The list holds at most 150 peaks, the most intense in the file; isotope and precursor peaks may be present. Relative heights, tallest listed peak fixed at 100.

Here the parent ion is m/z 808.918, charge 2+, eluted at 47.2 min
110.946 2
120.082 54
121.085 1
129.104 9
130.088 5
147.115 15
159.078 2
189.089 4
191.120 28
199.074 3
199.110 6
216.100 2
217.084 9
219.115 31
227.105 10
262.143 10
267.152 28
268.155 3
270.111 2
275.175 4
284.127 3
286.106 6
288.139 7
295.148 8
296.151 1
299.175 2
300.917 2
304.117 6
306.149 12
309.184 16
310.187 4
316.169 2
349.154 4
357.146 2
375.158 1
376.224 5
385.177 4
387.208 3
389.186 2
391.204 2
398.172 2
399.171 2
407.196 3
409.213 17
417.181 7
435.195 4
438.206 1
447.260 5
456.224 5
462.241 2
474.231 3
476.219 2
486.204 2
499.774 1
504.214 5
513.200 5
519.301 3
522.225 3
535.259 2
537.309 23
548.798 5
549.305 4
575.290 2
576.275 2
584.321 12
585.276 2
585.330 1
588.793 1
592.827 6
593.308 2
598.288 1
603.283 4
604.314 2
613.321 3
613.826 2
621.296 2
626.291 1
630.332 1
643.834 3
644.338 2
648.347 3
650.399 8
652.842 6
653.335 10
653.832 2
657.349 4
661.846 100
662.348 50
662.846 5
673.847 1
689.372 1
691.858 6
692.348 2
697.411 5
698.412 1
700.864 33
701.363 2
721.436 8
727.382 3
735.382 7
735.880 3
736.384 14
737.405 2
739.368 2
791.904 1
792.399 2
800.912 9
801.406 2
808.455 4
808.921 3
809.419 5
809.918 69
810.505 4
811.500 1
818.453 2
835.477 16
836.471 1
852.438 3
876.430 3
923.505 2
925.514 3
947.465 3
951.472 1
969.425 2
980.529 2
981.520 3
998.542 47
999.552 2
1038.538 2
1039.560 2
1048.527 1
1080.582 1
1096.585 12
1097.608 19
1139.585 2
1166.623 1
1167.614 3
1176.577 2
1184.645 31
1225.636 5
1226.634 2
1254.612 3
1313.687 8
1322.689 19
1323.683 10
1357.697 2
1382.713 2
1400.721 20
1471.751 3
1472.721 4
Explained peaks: 147.115 = y(1); 275.175 = y(3); 376.224 = y(4); 447.260 = y(5); 584.321 = y(6); 697.411 = y(7); 925.514 = y(9); 1039.560 = y(10); 1096.585 = y(11); 548.798 = y(11)++; 1225.636 = y(12); 613.321 = y(12)++; 1322.689 = y(13); 661.846 = y(13)++; 735.382 = y(14)++; 295.148 = b(2); 129.104 = y(1)-H2O; 130.088 = y(1)-NH3; 604.314 = y(12)-H2O++; 652.842 = y(13)-H2O++; 653.335 = y(13)-NH3++; 267.152 = a(2); 808.921 = prec++; 284.127 = int(PEG); 398.172 = int(PEGN); 513.200 = int(PEGND); 120.082 = F immonium; 121.085 = F immonium isotope; 268.155 = a(2) isotope; 296.151 = b(2) isotope; 549.305 = y(11)++ isotope; 585.330 = y(6) isotope; 613.826 = y(12)++ isotope; 653.832 = y(13)-NH3++ isotope; 662.348 = y(13)++ isotope; 662.846 = y(13)++ 2nd isotope; 698.412 = y(7) isotope; 735.880 = y(14)++ isotope; 809.419 = prec++ isotope; 1226.634 = y(12) isotope; 1323.683 = y(13) isotope
Best candidate: FFPEGNDLIHATGAK
Probability correct: 99%
Intensity explained: 39%; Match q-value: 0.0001; Neutral mass: 1615.821 Da; Stretches of unproven order: D7-L8, G13-A14

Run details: Conditions of this sample: material: bacterial cells; medium: meat simulation medium; time: exponential growth phase. Enzyme: trypsin. Spectra were recorded on Q Exactive HF-X using HCD fragmentation.